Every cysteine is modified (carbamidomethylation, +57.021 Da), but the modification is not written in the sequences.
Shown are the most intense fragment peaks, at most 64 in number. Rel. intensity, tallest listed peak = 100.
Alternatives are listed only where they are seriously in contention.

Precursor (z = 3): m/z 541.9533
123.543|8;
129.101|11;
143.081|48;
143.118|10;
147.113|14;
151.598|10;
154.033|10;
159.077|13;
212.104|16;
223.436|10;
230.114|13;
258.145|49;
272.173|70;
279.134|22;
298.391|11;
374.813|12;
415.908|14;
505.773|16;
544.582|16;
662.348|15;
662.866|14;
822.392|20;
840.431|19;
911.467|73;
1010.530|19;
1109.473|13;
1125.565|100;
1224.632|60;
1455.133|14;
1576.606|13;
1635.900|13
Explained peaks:
ion	m/z
y1 +K	147.113
y7	840.431
y8 +A	911.467
y9 +V	1010.530
y9++	505.773
y10 +D	1125.565
y11 +V	1224.632
y12++ +V	662.348
b2 +AA	143.081
b3 +S	230.114
y1-H2O	129.101
b3-H2O	212.104
internal AS	159.077
internal SAV	258.145
Best candidate: AASAVVDVANSHQNIK
Chance of being right: 0.99
Modifications: none
Elemental formula: C68H114N22O24
Intensity explained: 62%
Backbone bonds with an ion: 9 of 15
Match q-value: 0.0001
Precursor neutral mass: 1622.838 Da

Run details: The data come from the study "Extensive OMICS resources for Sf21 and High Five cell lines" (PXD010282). Organisms in this study: Spodoptera frugiperda and Trichoplusia ni. Recorded for this sample: strain: High Five; material: cells; extract: tryptic peptides, high pH reversed-phase prefractionated; method: MaxQuant Andromeda peak list, HCD FTMS. The protein sample was treated with trypsin for digestion. Where isotope peaks gave a fragment's charge, it was converted to its singly charged m/z.